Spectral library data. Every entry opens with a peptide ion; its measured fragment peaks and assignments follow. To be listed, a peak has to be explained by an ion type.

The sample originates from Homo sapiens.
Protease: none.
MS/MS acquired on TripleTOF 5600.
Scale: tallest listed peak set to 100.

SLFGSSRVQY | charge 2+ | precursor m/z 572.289
120.082 = 31 <immonium F>; 136.078 = 16 <immonium Y>
201.123 = 25 <b2>; 292.128 = 13 <y2-H2O>
310.137 = 5 <y2>; 472.239 = 10 <y8²⁺>
652.342 = 8 <y5>; 739.371 = 28 <y6>
779.364 = 10 <y7-NH3>; 796.392 = 38 <y7>
834.453 = 9 <b8>; 943.463 = 100 <y8>
962.515 = 8 <b9>
Confidence in the match: 99%

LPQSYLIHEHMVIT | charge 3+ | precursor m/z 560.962
104.054 = 6 <immonium M>; 110.072 = 16 <immonium H>
120.067 = 20 <y1>; 183.150 = 6 <a2>
215.140 = 20 <y2-H2O>; 233.149 = 24 <y2>
313.154 = 6 <internal PQS>; 589.296 = 7 <b5>
702.387 = 9 <b6>; 1081.559 = 8 <b9>
1218.624 = 37 <b10>; 1349.691 = 44 <b11>
1420.739 = 13 <a12>; 1448.739 = 100 <b12>
1561.824 = 40 <b13>; 1567.803 = 7 <y13>
1680.876 = 99 <precursor>
Confidence in the match: 98%

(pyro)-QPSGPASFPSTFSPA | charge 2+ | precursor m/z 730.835
187.106 = 100 <y2>; 256.132 = 13 <y3-H2O>
274.138 = 14 <y3>; 335.138 = 11 <b4-H2O>
353.147 = 42 <b4>; 422.202 = 20 <a5>
450.201 = 25 <b5>; 521.233 = 16 <b6>
590.256 = 23 <b7-H2O>; 608.272 = 13 <b7>
706.335 = 10 <y7>; 737.333 = 23 <b8-H2O>
755.333 = 10 <b8>; 940.439 = 14 <y9>
Confidence in the match: 99%

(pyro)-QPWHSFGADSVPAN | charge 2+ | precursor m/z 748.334
110.072 = 16 <immonium H>; 204.098 = 14 <y2>
301.147 = 100 <y3>; 532.232 = 20 <b4>
619.256 = 13 <b5>; 823.347 = 22 <b7>
1009.419 = 17 <b9>; 1078.430 = 39 <b10-H2O>
1096.441 = 17 <b10>; 1177.510 = 25 <b11-H2O>
1195.520 = 35 <b11>
Confidence in the match: 99%